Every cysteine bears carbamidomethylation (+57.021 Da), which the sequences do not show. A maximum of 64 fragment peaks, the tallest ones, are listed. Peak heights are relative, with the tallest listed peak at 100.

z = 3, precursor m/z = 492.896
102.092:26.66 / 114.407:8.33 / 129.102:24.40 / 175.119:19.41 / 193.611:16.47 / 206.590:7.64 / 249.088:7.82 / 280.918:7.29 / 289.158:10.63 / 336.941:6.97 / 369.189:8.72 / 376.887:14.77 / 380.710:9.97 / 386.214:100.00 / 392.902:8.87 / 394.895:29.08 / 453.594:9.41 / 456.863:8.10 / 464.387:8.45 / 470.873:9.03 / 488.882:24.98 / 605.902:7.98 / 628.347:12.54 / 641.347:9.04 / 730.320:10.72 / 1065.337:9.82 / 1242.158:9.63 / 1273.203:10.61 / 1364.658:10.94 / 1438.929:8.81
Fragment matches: 175.12 y1 +R | 289.16 y2 +N | 386.21 y3 +P | 193.61 y3++ | 628.35 y4 +K[GG] | 249.09 b2 +TM[Oxidation] | 369.19 y3-NH3
Call: TM[Oxidation]EDQDLK[GG]PNR
Match probability: 0.99
Could also be: none
Mods: oxidation on M2 and a diglycine remnant of ubiquitin on K8 | Chemical formula: C58H97N19O24S | Order not shown by the fragments: T1-M2, E3-L7

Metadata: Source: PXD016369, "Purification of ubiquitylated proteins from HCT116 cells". Taxonomy: Homo sapiens. The sample: strain: HCT116; material: cells; health: colon carcinoma; treatment: untreated; dose: 0 M; time: 0 min; extract: di-Gly peptide enrichment of TUBE-captured ubiquitylated proteins. Cleaved with trypsin. Instrument for these spectra: Q Exactive.